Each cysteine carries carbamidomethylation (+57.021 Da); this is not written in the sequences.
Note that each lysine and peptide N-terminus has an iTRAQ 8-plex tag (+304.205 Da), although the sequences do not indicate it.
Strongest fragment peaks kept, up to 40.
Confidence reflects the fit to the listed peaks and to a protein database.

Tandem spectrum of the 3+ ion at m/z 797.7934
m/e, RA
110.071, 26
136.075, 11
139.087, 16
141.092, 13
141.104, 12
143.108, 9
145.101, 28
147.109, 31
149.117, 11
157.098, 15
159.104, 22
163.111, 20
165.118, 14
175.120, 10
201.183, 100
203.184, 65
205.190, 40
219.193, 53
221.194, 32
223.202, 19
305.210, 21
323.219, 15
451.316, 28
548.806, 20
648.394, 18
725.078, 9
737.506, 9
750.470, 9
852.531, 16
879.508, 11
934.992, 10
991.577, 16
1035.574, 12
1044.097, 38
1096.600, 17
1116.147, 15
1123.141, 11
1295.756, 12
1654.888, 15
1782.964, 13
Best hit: KDEDLFREWLK, probability 99%
Monoisotopic mass: 2390.3726 Da | Precursor mass error: -5.9 ppm | Bonds covered: 6 of 10 | Order taken from the database: E3-D4, L5-R7, W9-L10
Fragment assignments:
305.210 → whole tag
451.316 → y(1)
548.806 → b(4)(2+)
648.394 → y(7)(2+)
737.506 → b(1)
750.470 → y(3)
852.531 → b(2)
879.508 → y(4)
1096.600 → b(4)
1295.756 → y(7)
1654.888 → y(10)

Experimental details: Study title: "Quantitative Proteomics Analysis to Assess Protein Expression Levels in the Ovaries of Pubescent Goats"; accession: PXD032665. Sample source (organism): Capra hircus. The protein sample was treated with trypsin for digestion. Acquisition instrument: Q Exactive HF.